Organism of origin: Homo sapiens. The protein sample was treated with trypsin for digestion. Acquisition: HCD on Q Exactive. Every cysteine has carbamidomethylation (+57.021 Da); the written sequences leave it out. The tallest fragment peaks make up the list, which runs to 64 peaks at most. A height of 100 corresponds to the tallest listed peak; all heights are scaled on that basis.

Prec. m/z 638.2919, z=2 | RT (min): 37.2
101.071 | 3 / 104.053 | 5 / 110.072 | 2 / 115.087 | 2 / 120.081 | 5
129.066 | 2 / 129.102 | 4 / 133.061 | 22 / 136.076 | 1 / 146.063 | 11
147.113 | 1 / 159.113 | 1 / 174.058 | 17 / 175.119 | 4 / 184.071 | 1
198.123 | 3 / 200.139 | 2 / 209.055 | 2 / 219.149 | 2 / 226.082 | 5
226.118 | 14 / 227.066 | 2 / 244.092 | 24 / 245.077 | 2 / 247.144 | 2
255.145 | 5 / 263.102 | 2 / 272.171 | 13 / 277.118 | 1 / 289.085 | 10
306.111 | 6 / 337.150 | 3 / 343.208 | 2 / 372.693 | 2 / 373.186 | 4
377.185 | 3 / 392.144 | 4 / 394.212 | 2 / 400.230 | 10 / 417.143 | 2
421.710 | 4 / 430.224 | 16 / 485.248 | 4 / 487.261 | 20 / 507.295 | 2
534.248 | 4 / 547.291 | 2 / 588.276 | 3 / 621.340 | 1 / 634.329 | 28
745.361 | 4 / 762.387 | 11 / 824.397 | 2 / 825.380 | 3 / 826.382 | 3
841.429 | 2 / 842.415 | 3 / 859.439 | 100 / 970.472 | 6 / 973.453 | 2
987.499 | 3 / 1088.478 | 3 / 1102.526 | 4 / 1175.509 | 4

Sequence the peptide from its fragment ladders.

Taking the precursor at m/z 638.2919 with its charge of 2+, we get a neutral mass of 1274.569 Da.

Beginning at water plus a proton (19.018), read the y ions from the C-terminus:
y1 175.119: +156.101 = R
y2 272.171: +97.052 = P
y3 343.208: +71.037 = A
y4 400.230: +57.022 = G
y5 487.261: +87.031 = S
y6 634.329: +147.068 = F
y7 762.387: +128.058 = Q
y8 859.439: +97.052 = P
y9 987.499: +128.060 = Q
y10 1102.526: +115.027 = D
Step from the last y ion to MH+: 173.05 = M with the terminal +42.01

In the b series, reading runs from the N-terminus and begins at a proton (1.007):
b1 174.058: +173.051 = M with the terminal +42.01
b2 289.085: +115.027 = D
b3 417.143: +128.058 = Q

(+42.01)-MDQPQFSGAPR, calculated mass 1274.571 Da, is the peptide that was matched.

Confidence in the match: 99%
Labelled peaks: 101.071 is immonium Q | 104.053 is immonium M | 120.081 is immonium F | 129.066 is int. GA | 146.063 is a1 | 174.058 is b1 | 175.119 is y1 | 198.123 is int. QP-CO | 226.118 is int. QP | 244.092 is int. DQ | 255.145 is y2-NH3 | 272.171 is y2 | 289.085 is b2 | 343.208 is y3 | 372.693 is y7-H2O++ | 373.186 is y7-NH3++ | 400.230 is y4 | 417.143 is b3 | 421.710 is y8-NH3++ | 430.224 is y8++ | 485.248 is y9-H2O++ | 487.261 is y5 | 588.276 is int. PQFSGA | 634.329 is y6 | 745.361 is y7-NH3 | 762.387 is y7 | 841.429 is y8-H2O | 842.415 is y8-NH3 | 859.439 is y8 | 970.472 is y9-NH3 | 987.499 is y9 | 1102.526 is y10